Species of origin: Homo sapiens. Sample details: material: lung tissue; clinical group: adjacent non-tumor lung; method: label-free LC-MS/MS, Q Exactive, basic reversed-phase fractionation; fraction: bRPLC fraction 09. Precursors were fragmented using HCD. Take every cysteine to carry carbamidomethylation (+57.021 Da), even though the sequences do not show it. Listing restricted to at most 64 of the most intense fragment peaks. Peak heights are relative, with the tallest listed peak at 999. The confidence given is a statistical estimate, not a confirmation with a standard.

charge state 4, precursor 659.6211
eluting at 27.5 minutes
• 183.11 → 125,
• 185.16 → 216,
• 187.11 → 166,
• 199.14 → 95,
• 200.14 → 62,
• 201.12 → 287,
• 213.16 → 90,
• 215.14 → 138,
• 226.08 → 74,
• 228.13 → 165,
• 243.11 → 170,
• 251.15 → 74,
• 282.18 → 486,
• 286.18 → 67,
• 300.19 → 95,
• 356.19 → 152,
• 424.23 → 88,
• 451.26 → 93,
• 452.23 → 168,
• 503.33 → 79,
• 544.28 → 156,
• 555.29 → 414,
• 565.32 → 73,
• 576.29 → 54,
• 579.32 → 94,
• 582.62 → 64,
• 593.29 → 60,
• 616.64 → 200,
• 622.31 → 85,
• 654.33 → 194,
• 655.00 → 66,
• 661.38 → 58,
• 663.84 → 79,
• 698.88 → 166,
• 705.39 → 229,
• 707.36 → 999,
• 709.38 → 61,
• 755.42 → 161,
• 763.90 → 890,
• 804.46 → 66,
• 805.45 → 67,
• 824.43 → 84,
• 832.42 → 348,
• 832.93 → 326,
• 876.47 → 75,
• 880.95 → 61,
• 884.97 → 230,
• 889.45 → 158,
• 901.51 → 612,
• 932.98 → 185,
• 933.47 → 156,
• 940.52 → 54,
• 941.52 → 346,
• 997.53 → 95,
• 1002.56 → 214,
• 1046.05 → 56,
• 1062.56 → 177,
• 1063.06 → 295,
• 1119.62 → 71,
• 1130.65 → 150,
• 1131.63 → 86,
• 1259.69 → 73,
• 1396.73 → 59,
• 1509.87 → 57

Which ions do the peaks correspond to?
901.51 y8; 282.18 b3-H2O; 555.29 PVSDR internal; 941.52 y16++; 1063.06 y18++ isotope; 201.12 b2; 884.97 y15++; 705.39 y6; 1002.56 y9; 1062.56 y18++; 698.88 y12++; 755.42 y13++; 356.19 LNQ internal; 1130.65 y10; 183.11 b2-H2O; 300.19 b3; 451.26 y8++; 503.33 y4; 876.47 y15-NH3++; 1259.69 y11; 286.18 SVV internal; 804.46 y7; 1396.73 y12

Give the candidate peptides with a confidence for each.
LSVVLNQLCVLHEKTPVSDRVTK
Confidence: secure